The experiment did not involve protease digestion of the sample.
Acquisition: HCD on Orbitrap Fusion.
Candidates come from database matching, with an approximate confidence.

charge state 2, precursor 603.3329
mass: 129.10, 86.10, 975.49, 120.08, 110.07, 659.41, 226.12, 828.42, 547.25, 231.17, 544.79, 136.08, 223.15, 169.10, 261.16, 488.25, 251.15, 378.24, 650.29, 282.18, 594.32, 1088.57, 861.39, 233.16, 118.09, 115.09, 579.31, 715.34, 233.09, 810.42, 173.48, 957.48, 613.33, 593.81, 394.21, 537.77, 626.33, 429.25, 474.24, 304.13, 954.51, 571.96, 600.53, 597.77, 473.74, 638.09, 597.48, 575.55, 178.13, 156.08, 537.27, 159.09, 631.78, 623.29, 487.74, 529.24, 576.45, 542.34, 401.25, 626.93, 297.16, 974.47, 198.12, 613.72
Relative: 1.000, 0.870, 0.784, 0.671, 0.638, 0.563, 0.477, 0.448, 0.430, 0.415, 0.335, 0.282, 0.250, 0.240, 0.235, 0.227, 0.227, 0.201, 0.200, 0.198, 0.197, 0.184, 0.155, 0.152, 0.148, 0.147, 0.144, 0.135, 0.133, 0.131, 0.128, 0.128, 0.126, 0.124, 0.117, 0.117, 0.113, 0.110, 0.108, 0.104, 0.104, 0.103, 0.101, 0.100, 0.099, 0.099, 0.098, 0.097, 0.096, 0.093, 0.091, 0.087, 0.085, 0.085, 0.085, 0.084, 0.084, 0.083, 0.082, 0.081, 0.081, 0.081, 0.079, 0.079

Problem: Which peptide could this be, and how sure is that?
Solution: YSAPQPALFLV [99%]

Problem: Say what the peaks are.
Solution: [(86.10, "Imm-L/I"), (118.09, "y1"), (120.08, "Imm-F"), (136.08, "Imm-Y"), (169.10, "int(AP)"), (198.12, "int(PQ-CO)"), (226.12, "int(PQ)"), (231.17, "y2"), (233.09, "b2-H2O"), (233.16, "int(LF-CO)"), (261.16, "int(LF)"), (282.18, "int(PAL)"), (297.16, "int(APQ)"), (304.13, "b3-H2O"), (378.24, "y3"), (394.21, "int(APQP)"), (429.25, "int(PALF)"), (529.24, "b5-H2O"), (542.34, "int(PALFL)"), (547.25, "b5"), (659.41, "y6"), (715.34, "b7"), (810.42, "b8-H2O"), (828.42, "b8"), (957.48, "b9-H2O"), (975.49, "b9"), (1088.57, "b10")]